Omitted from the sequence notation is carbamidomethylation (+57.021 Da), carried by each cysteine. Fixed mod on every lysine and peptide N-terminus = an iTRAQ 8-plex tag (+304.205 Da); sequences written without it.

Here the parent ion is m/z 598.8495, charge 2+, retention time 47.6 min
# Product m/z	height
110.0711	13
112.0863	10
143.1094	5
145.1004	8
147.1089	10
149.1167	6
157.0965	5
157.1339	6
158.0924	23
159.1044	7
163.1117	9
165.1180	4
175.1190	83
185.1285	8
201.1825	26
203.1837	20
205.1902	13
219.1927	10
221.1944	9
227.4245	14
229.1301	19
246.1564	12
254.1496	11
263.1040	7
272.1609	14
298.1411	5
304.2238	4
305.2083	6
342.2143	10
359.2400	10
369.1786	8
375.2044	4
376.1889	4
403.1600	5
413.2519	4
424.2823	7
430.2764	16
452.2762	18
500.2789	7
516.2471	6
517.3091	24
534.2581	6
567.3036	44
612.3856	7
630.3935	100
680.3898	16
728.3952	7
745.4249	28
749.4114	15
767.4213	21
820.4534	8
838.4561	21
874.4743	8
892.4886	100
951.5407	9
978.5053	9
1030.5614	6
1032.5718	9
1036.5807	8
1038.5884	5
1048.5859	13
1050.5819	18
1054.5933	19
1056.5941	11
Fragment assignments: [(175.1190, "y1"), (246.1564, "y2"), (359.2400, "y3"), (430.2764, "y4"), (517.3091, "y5"), (630.3935, "y6"), (745.4249, "y7"), (452.2762, "b1"), (567.3036, "b2"), (680.3898, "b3"), (767.4213, "b4"), (838.4561, "b5"), (951.5407, "b6"), (158.0924, "y1-NH3"), (229.1301, "y2-NH3"), (342.2143, "y3-NH3"), (413.2519, "y4-NH3"), (500.2789, "y5-NH3"), (612.3856, "y6-H2O"), (728.3952, "y7-NH3"), (749.4114, "b4-H2O"), (820.4534, "b5-H2O"), (424.2823, "a1"), (157.1339, "int(AL-CO)"), (185.1285, "int(AL)"), (254.1496, "int(LSA-H2O)"), (272.1609, "int(LSA)"), (112.0863, "imm. R-NH3")]
Possible sequences:
1. FDLSALAR, 99%
PTMs: only the fixed ones; Formula: C47[13C]7H89N14[15N]O15; Calculated monoisotopic mass: 1195.6868 Da; Precursor mass error: -1.9 ppm; Bonds covered: 7 of 7; Neutral mass: 1195.684 Da

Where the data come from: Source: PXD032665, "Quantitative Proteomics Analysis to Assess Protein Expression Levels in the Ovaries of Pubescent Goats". Origin (species): Capra hircus. The digestion used trypsin. Recorded on Q Exactive HF.